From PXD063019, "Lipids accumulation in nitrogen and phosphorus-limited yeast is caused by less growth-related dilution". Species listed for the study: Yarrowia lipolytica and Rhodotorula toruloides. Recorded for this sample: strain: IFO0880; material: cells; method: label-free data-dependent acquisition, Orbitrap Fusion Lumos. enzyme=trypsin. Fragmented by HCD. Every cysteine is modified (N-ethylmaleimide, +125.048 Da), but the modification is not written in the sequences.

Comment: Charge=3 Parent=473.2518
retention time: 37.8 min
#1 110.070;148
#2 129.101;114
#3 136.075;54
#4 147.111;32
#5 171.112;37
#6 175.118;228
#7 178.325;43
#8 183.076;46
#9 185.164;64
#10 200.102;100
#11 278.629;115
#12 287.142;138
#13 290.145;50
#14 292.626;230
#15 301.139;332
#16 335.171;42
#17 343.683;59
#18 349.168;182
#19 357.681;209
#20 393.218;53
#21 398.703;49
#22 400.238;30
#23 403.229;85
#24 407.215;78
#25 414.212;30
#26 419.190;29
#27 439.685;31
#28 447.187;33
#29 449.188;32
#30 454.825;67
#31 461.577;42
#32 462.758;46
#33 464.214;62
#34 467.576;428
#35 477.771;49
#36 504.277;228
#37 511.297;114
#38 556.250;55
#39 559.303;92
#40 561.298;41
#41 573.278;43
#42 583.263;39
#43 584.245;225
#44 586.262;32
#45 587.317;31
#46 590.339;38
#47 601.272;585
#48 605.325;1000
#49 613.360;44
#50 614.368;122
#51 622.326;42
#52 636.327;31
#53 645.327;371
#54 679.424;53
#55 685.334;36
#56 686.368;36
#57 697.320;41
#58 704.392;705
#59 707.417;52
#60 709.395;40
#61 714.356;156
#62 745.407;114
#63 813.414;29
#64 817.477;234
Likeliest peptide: KGDYHLVTTLDR
How sure: almost certain
Precursor error: -1.8 ppm; Backbone bonds with an ion: 10 of 11; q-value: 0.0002; Measured neutral mass: 1416.734 Da; Residues the ladder does not order: G2-D3
Annotated peaks: 175.118: y1 | 290.145: y2 | 403.229: y3 | 504.277: y4 | 605.325: y5 | 704.392: y6 | 817.477: y7 | 477.771: y8++ | 559.303: y9++ | 645.327: y11++ | 464.214: b4 | 601.272: b5 | 301.139: b5++ | 714.356: b6 | 357.681: b6++ | 407.215: b7++ | 587.317: y5-H2O | 400.238: y7-H2O++ | 636.327: y11-H2O++ | 447.187: b4-NH3 | 583.263: b5-H2O | 584.245: b5-NH3 | 292.626: b5-NH3++ | 349.168: b6-NH3++ | 398.703: b7-NH3++ | 573.278: a5 | 467.576: precursor-NH3+++ | 414.212: YHL internal | 110.070: imm(H) | 136.075: imm(Y)